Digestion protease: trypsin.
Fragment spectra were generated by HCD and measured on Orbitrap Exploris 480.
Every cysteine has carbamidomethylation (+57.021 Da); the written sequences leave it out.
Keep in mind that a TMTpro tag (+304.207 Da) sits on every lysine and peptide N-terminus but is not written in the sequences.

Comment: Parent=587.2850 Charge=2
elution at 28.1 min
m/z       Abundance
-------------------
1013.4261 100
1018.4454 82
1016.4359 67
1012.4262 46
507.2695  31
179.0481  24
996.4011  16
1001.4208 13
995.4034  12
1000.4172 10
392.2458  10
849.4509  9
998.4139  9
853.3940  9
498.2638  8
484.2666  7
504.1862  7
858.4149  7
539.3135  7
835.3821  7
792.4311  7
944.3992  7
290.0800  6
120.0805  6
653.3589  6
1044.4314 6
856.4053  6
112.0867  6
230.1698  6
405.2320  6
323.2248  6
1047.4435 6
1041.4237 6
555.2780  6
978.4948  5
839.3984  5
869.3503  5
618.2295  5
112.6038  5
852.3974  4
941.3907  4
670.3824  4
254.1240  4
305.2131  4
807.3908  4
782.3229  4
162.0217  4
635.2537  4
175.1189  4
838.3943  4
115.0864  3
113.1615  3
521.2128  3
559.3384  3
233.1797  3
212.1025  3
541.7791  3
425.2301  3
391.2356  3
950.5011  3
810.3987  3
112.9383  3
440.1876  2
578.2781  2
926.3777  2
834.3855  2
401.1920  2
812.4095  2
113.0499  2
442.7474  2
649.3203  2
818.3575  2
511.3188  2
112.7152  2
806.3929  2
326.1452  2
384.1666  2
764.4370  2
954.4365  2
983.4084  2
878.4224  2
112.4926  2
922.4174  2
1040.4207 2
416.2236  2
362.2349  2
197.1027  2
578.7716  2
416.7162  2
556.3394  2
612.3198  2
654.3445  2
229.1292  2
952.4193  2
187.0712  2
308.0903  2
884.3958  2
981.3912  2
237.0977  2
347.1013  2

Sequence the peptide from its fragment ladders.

The precursor appears at m/z 587.2850 with charge 2+; its neutral mass is 1172.555 Da.

y series, read from the C-terminus, starting from water plus a proton (19.018):
y1 179.0481: +160.0303 = C(+57.02)
y2 308.0903: +129.0422 = E
y4 521.2128: +213.1225 = possibly G + R, or N + V (order not shown)
y5 635.2537: +114.0409 = N
y6 782.3229: +147.0692 = F
Last y ion to MH+: 391.24 = S with the terminal +304.21

Start at 1.007 (a proton) and follow the b series from the N-terminus:
b1 392.2458: +391.2385 = S with the terminal +304.21
b2 539.3135: +147.0677 = F
b3 653.3589: +114.0454 = N

The steps fix SFN[gap 213.1225]EC, where a mass stands for residues that they leave open.

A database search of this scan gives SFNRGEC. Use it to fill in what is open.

213.1225: RG, 213.123 by calculation
The whole peptide comes to 1172.557 Da, against 1172.555 measured.

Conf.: near certain
Peaks accounted for: 112.0867 immonium R-NH3, 120.0805 immonium F, 179.0481 y1, 290.0800 y2-H2O, 305.2131 intact tag, 308.0903 y2, 347.1013 y3-H2O, 392.2458 b1, 405.2320 b4++, 425.2301 b5-NH3++, 498.2638 b6++, 504.1862 y4-NH3, 511.3188 a2, 521.2128 y4, 539.3135 b2, 578.2781 prec-H2O++, 578.7716 prec-NH3++, 618.2295 y5-NH3, 635.2537 y5, 653.3589 b3, 782.3229 y6, 792.4311 b4-NH3, 849.4509 b5-NH3, 978.4948 b6-NH3